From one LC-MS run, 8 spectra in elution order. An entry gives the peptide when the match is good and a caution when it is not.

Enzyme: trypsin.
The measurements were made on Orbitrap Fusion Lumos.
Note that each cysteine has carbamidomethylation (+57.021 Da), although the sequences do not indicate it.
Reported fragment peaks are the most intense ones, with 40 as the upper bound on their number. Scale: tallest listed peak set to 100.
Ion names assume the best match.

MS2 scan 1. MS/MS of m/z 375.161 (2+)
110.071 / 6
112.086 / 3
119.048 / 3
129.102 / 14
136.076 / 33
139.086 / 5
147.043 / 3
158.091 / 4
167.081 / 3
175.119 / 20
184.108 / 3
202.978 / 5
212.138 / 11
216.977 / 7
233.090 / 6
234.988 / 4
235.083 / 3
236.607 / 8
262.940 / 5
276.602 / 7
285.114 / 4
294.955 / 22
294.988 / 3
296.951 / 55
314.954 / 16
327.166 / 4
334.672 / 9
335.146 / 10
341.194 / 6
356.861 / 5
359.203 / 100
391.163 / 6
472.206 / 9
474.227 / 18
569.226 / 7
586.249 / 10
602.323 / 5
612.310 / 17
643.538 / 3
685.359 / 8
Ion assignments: no ion series assigned
Candidates, best first: unidentified
Observed mass: 748.307 Da

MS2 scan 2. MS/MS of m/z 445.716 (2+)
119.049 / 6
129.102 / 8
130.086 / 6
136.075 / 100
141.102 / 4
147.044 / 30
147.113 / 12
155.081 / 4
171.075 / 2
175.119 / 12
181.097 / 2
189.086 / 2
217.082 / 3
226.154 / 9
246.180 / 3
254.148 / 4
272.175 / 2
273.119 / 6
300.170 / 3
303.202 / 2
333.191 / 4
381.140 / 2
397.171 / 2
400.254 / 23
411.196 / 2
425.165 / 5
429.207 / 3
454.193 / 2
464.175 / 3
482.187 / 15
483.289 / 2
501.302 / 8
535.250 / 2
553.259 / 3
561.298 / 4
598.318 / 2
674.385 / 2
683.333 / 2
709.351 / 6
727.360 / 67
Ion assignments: no ion series assigned
Candidates, best first: no confident match
Observed mass: 889.417 Da

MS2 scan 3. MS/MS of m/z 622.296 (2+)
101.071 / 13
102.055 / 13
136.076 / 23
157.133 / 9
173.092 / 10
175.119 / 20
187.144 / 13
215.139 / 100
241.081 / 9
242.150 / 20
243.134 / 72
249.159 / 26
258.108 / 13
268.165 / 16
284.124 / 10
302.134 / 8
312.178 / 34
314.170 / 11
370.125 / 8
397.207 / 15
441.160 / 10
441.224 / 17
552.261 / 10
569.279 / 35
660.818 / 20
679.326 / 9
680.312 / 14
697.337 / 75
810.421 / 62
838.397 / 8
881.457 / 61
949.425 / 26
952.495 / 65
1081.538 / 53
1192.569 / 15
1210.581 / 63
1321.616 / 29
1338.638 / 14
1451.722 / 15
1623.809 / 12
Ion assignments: no ion series assigned
Candidates, best first: none found
Observed mass: 1242.577 Da

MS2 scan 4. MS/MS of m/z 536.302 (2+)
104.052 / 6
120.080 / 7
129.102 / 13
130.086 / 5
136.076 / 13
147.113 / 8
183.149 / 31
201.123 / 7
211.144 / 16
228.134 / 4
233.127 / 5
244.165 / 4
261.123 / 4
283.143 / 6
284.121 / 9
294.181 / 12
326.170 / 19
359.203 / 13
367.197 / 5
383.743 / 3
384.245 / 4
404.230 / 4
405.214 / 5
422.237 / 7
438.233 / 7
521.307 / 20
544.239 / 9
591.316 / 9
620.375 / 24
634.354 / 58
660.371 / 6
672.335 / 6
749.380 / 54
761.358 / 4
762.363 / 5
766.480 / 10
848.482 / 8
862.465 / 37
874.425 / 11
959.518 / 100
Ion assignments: no ion series assigned
Candidates, best first: not identified
Observed mass: 1070.589 Da

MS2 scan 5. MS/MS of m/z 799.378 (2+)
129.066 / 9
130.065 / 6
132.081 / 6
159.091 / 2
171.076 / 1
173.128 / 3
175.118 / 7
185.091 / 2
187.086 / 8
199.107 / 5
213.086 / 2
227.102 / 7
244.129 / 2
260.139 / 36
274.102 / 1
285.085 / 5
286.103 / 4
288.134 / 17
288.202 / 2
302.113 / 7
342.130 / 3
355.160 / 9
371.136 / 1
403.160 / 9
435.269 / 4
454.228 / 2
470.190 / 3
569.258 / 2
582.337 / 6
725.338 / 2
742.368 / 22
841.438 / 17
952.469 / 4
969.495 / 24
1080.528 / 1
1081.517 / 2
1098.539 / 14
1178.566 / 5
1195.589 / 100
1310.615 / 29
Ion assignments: no ion series assigned
Candidates, best first: unassigned
Observed mass: 1596.741 Da

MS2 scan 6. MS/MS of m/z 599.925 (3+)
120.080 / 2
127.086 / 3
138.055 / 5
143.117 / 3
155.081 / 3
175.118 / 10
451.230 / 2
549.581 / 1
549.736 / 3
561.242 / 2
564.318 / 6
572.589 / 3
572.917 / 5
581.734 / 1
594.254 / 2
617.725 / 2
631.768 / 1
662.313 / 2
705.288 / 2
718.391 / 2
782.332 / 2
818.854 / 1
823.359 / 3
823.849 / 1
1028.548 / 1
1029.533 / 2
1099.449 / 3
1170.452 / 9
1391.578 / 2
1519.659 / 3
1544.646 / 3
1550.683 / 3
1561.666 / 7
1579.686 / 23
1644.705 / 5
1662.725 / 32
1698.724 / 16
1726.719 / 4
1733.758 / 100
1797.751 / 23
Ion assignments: no ion series assigned
Candidates, best first: no peptide assigned
Observed mass: 1796.753 Da

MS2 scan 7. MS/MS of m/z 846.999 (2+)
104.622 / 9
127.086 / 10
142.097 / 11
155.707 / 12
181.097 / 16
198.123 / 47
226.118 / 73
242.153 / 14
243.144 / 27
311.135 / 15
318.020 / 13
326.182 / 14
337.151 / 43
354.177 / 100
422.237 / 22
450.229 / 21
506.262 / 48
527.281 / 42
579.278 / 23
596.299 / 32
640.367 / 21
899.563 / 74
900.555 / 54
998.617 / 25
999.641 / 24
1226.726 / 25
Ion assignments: no ion series assigned
Candidates, best first: no reliable match
Observed mass: 1691.983 Da

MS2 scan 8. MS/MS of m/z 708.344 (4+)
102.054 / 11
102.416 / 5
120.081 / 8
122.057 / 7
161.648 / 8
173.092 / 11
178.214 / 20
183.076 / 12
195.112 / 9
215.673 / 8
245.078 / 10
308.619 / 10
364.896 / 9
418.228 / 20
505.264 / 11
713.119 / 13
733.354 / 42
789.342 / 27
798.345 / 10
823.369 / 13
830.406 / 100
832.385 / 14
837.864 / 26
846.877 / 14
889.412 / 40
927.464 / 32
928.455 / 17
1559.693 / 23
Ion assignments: no ion series assigned
Candidates, best first: no peptide assigned
Observed mass: 2829.347 Da